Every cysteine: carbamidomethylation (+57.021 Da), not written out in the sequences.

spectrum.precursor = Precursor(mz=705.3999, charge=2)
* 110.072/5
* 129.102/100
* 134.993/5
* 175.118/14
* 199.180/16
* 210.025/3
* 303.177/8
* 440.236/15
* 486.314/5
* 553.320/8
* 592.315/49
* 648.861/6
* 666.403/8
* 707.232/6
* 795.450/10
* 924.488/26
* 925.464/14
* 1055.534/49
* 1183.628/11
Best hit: LLKMEELLHQR
Confidence: very strong
PTMs: none
Molecular formula: C62H108N18O17S
Monoisotopic mass: 1408.7861 Da
Matched intensity: 64%
Stretches of unproven order: none
Peak identities: 1055.534 y8 | 592.315 y9^2 | 924.488 y7 | 199.180 a2 | 440.236 y3 | 175.118 y1 | 1183.628 y9 | 795.450 y6 | 666.403 y5 | 553.320 y4 | 303.177 y2 | 648.861 y10^2 | 110.072 imm(H) | 486.314 b4

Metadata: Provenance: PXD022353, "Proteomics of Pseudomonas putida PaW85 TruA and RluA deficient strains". Sample: Pseudomonas putida KT2440. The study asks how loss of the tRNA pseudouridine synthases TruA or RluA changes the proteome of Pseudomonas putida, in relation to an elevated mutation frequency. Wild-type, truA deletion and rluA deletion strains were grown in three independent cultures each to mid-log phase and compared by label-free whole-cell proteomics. Experimental condition: strain: PaW85 (KT2440 isogenic); material: whole cells; genotype: rluA deletion; medium: M9 glucose + casamino acids; time: mid-log phase. The enzyme used for digestion was trypsin. Instrument used: LTQ Orbitrap XL.